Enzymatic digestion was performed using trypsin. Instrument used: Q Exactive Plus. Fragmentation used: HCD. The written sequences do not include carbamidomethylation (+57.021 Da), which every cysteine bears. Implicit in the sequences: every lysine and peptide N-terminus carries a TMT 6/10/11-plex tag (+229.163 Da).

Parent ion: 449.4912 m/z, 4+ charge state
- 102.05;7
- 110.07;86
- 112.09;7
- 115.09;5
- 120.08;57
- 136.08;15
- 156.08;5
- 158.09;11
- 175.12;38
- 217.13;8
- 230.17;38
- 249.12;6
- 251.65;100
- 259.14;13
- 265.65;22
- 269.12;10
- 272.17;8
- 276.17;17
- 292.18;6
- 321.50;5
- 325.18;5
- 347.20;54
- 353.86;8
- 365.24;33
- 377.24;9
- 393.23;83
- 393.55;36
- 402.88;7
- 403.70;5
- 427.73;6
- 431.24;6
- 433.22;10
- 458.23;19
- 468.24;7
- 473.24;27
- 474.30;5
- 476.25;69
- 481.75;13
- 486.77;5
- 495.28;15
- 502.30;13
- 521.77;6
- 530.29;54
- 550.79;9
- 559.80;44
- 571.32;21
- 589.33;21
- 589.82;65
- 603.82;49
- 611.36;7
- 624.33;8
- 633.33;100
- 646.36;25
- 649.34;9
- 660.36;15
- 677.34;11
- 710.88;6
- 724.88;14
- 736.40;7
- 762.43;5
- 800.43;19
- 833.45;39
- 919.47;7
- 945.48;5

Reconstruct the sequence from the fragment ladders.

Precursor m/z = 449.4912, charge = 4+, neutral mass = 1793.936 Da.

y ladder as read from the C-terminus, with water plus a proton (19.018) as the base:
y1 175.12: +156.10 = R
y2 276.17: +101.05 = T
y3 347.20: +71.03 = A
y4 476.25: +129.05 = E
y5 589.33: +113.08 = L/I
y6 736.40: +147.07 = F
y7 833.45: +97.05 = P
The whole peptide (MH+) lies 961.49 above the last y ion, matching a gap that this step does not resolve

We read the b series from the N-terminus, starting from a proton (1.007):
b1 393.23: +392.22 = Y with the terminal +229.16
b2 530.29: +137.06 = H

b 530.29 plus y 833.45 differs from the neutral mass plus two protons by 432.21 = a gap that this step does not resolve

What the steps support is YH[432.21 Da]PFLEATR; they leave the rest open. I and L are not distinguished.

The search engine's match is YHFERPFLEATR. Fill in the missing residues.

Gap 432.21 -> FER (432.212)
The whole peptide comes to 1793.942 Da, against 1793.936 measured.

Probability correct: 99%
Assigned peaks: y1 175.12; y2 276.17; y3 347.20; y4 476.25; y5 589.33; y6 736.40; y7 833.45; y8++ 495.28; y9++ 559.80; y10++ 633.33; y11+++ 468.24; b1 393.23; b2 530.29; b2++ 265.65; b4++ 403.70; b5++ 481.75; b5+++ 321.50; b6+++ 353.86; b7++ 603.82; b7+++ 402.88; b8++ 660.36; b9++ 724.88; y1-NH3 158.09; y2-NH3 259.14; y4-H2O 458.23; y5-H2O 571.32; y8-NH3++ 486.77; y9-H2O++ 550.79; y10-H2O++ 624.33; b5-NH3 945.48; b5-NH3++ 473.24; b6-NH3++ 521.77; a1 365.24; a2 502.30; int. FER 433.22; E immonium 102.05; H immonium 110.07; R-NH3 immonium 112.09; F immonium 120.08; Y immonium 136.08; intact tag 230.17